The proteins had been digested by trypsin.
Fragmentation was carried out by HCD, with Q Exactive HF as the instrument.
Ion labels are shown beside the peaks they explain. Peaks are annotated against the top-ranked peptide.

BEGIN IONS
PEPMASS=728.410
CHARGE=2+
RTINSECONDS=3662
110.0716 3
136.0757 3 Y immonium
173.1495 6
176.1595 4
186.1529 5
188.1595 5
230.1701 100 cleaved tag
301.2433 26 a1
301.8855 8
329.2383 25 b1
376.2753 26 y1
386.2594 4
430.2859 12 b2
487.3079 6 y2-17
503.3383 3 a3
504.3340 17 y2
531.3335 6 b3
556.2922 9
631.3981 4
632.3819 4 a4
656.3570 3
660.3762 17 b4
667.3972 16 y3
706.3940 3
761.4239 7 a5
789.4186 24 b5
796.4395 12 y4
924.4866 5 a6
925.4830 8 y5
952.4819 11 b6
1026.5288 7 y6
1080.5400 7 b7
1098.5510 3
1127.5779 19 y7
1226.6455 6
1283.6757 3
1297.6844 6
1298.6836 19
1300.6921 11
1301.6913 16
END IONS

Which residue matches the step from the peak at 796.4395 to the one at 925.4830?
Gap: 129.0435 | Match: glutamate (E) | Residue mass: 129.0426

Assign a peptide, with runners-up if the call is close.
(+229.16)-VTTEEYQK(+229.16)
Assignment confidence: very high, 99%

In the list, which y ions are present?
y1, y2, y3, y4, y5, y6 and y7.